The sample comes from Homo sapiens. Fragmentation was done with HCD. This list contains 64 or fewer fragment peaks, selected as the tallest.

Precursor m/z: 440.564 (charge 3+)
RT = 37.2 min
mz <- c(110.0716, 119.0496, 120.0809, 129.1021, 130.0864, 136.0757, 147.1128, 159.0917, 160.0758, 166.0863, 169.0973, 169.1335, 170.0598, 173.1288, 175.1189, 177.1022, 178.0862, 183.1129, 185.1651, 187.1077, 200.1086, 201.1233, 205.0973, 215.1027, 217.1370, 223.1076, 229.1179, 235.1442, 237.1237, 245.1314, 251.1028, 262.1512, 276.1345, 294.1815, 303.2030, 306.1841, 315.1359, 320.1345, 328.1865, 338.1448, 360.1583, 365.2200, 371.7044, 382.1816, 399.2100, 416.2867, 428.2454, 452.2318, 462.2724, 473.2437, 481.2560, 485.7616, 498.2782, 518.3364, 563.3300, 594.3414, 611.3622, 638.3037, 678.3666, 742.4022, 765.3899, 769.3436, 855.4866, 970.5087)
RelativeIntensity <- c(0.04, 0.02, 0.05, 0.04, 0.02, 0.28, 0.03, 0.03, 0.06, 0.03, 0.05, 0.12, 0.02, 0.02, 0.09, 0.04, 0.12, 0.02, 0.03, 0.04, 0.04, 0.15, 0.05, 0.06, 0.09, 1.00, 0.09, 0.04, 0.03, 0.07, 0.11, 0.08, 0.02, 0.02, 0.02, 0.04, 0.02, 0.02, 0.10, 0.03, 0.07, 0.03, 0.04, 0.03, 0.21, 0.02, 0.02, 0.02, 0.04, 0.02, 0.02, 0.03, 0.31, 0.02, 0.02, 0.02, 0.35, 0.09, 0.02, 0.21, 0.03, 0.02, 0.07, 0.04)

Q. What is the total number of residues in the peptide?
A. 11 residues long.

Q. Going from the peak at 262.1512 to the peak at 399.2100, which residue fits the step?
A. A difference of 137.0588 is observed; it matches histidine (H), residue mass 137.0589.

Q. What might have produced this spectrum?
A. SYVDLMLVHSR, confident

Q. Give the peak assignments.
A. 110.0716 -> immonium H, 136.0757 -> immonium Y, 175.1189 -> y1, 187.1077 -> VD-CO internal, 200.1086 -> y3++, 201.1233 -> DL-CO internal, 215.1027 -> VD internal, 217.1370 -> LM-CO internal, 223.1076 -> a2, 229.1179 -> DL internal, 245.1314 -> LM internal, 251.1028 -> b2, 262.1512 -> y2, 306.1841 -> y5++, 328.1865 -> VDL internal, 360.1583 -> DLM internal, 371.7044 -> y6++, 382.1816 -> y3-NH3, 399.2100 -> y3, 428.2454 -> y7++, 473.2437 -> DLML internal, 481.2560 -> y4-NH3, 485.7616 -> y8++, 498.2782 -> y4, 594.3414 -> y5-NH3, 611.3622 -> y5, 742.4022 -> y6, 855.4866 -> y7, 970.5087 -> y8

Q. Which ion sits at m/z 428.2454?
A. The signal at m/z 428.2454 corresponds to y7++, namely the last 7 residues (LMLVHSR), charge 2+.

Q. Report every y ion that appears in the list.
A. y1, y2, y3, y4, y5, y6, y7 and y8.

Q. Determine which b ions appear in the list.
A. b2.